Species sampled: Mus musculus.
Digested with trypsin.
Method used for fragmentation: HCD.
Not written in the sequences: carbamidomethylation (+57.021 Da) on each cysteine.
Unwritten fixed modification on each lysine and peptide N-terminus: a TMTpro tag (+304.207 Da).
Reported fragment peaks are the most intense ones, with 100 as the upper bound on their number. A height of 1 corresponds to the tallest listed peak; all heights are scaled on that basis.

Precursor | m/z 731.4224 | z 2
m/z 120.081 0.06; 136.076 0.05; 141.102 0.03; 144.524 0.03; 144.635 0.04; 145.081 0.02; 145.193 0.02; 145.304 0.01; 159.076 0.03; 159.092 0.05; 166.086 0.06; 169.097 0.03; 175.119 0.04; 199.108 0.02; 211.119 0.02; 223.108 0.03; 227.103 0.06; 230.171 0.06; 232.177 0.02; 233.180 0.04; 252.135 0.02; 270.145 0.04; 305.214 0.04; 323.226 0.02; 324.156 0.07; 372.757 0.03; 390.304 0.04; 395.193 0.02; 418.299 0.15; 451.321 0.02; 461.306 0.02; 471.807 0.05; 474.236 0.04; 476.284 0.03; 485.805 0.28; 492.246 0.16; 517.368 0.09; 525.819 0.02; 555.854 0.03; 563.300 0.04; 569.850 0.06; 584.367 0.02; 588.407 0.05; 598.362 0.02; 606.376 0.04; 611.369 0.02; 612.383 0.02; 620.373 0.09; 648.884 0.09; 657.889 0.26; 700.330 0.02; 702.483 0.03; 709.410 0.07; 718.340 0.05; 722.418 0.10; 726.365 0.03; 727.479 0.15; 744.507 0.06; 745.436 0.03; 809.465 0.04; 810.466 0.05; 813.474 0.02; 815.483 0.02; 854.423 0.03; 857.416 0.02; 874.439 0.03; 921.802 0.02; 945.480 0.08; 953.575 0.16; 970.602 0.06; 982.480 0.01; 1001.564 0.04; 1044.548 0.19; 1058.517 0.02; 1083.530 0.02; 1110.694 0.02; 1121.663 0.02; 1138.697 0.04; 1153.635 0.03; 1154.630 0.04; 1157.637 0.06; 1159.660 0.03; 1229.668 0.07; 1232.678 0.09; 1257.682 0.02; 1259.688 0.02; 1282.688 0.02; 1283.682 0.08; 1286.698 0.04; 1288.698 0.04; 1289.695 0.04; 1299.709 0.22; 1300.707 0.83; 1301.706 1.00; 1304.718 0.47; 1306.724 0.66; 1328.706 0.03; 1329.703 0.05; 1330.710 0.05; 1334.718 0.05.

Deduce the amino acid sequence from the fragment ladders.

Converting the precursor at m/z 731.4224 (2+) to neutral mass gives 1460.830 Da.

The y ladder begins at 19.018 (water plus a proton) and is read from the C-terminus:
y1 166.086: +147.068 = F
y2 223.108: +57.022 = G
y3 324.156: +101.048 = T
y4 395.193: +71.037 = A
y5 492.246: +97.053 = P
y7 718.340: +226.094 = perhaps E + P (order unknown)
y8 874.439: +156.099 = R
y9 945.480: +71.041 = A
y10 1044.548: +99.068 = V
Interval from the last y ion to the full peptide (MH+): 417.29 = L/I with the terminal +304.21

The b ladder begins at 1.007 (a proton) and is read from the N-terminus:
b1 418.299: +417.292 = L/I with the terminal +304.21
b2 517.368: +99.069 = V
b3 588.407: +71.039 = A
b4 744.507: +156.100 = R
b6 970.602: +226.095 = perhaps E + P (order unknown)
b8 1138.697: +168.095 = perhaps A + P (order unknown)
The whole peptide (MH+ - H2O) lies 305.13 above the last b ion, matching a gap (residues unknown)

From these steps alone: LVAR[gap 226.095]PATGF. Mass does not tell L from I, so L stands for either.

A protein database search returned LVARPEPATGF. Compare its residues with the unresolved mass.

- PE: calculated 226.095, observed 226.095
The whole peptide comes to 1460.831 Da, against 1460.830 measured.

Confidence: 99%
Explained peaks: 120.081 [imm(F)]; 166.086 [y_1]; 223.108 [y_2]; 252.135 [int. PAT-H2O]; 270.145 [int. PAT]; 305.214 [whole tag]; 324.156 [y_3]; 390.304 [a_1]; 395.193 [y_4]; 418.299 [b_1]; 474.236 [y_5-H2O]; 485.805 [b_6²⁺]; 492.246 [y_5]; 517.368 [b_2]; 525.819 [b_7-NH3²⁺]; 569.850 [b_8²⁺]; 588.407 [b_3]; 611.369 [b_9-H2O²⁺]; 620.373 [b_9²⁺]; 648.884 [b_10²⁺]; 700.330 [y_7-H2O]; 718.340 [y_7]; 722.418 [precursor-H2O²⁺]; 727.479 [b_4-NH3]; 744.507 [b_4]; 857.416 [y_8-NH3]; 874.439 [y_8]; 945.480 [y_9]; 953.575 [b_6-NH3]; 970.602 [b_6]; 1044.548 [y_10]; 1110.694 [a_8]; 1121.663 [b_8-NH3]; 1138.697 [b_8]